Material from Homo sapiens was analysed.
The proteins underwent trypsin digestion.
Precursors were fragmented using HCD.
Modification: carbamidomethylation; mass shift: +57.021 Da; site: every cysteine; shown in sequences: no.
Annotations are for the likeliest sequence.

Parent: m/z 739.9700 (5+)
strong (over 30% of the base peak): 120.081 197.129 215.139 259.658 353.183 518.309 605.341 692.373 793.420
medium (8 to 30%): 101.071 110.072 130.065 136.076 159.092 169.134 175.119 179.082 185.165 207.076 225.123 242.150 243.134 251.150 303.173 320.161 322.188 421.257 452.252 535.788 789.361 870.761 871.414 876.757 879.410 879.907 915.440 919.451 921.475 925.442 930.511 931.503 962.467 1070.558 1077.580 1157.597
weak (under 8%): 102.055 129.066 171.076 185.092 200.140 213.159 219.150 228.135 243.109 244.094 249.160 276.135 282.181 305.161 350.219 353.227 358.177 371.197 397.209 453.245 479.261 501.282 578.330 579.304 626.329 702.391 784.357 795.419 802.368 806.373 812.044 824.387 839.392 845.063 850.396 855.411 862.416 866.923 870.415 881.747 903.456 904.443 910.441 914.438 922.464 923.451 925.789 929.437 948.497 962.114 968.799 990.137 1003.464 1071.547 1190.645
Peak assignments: y1 175.119, y2 322.188, y3 421.257, y4 518.309, y4^2 259.658, y5 605.341, y5^2 303.173, y6 692.373, y7 793.420, y7^2 397.209, y8 921.475, b2 243.134, b3 371.197, b23^3 925.442, y2-17 305.161, y4-17 501.282, y8-17 904.443, y14-17^2 871.414, y15-18^2 914.438, b2-18 225.123, b3-18 353.183, b4-18 452.252, b6-18 702.391, b8-18 930.511, b9-18 1077.580, b10-18 1190.645, a1 102.055, a2 215.139, int. PV-28 169.134, int. SP 185.092, int. VL-28 185.165, int. PV 197.129, int. QV-28 200.140, int. VL 213.159, int. QV 228.135, int. LQ 242.150, int. NQ 243.109, int. QD 244.094, int. LH 251.150, int. FQ 276.135, int. VLH 350.219, int. LHID 479.261, imm Q 101.071, imm H 110.072, imm F 120.081, imm W 159.092
Candidate sequences:
1. ELQVLHIDFLNQDNAVSHHTWEFQTSSPVFR at M+1 85%
PTMs: none | Molecular formula: C167H244N46O50 | Bonds covered: 10 of 30 | Protein: Protein-glutamine gamma-glutamyltransferase 4 (TGM4, P49221) | Protein positions: 7-37 | Species: Homo sapiens | Observed mass: 3694.814 Da (M+1 peak)